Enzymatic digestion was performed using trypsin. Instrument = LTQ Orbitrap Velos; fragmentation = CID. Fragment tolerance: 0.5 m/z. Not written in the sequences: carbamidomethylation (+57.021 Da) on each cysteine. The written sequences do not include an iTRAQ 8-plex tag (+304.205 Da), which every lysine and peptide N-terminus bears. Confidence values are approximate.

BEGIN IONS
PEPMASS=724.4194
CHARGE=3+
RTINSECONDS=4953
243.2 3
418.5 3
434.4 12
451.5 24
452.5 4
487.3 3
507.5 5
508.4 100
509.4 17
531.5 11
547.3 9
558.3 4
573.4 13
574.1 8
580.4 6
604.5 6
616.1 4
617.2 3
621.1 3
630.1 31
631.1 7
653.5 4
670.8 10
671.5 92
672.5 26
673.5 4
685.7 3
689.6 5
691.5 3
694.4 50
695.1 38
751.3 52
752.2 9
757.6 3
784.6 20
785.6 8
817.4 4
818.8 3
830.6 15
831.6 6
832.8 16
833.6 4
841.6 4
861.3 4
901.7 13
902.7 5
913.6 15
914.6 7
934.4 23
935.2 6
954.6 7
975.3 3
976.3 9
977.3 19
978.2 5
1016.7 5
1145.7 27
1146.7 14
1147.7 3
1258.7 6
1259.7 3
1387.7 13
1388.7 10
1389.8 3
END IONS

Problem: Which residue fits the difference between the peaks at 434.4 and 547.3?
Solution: That is a gap of 112.9, so it matches leucine or isoleucine (L/I) (residue mass 113.1).

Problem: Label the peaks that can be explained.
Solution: {"y1 +K": 451.5, "y2 +G": 508.4, "y3 +Y": 671.5, "y4 +I": 784.6, "y5 +E": 913.6, "b1 +E": 434.4, "b2 +I": 547.3, "b3 +G": 604.5, "b5 +LL": 830.6, "b6 +A": 901.7, "b7 +D": 1016.7, "b8 +E": 1145.7, "b8^2+": 573.4, "b9 +I": 1258.7, "b9^2+": 630.1, "b10^2+ +E": 694.4, "b11^2+ +I": 751.3, "b12^2+ +Y": 832.8, "y3-H2O": 653.5, "b9-H2O^2+": 621.1, "a4": 689.6, "y1 isotope": 452.5, "y2 isotope": 509.4, "y3 isotope": 672.5, "y4 isotope": 785.6, "b5 isotope": 831.6, "b6 isotope": 902.7, "y5 isotope": 914.6, "b8 isotope": 1146.7, "b9 isotope": 1259.7}

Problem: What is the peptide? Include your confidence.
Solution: EIGLLADEIEIYGK (0.99)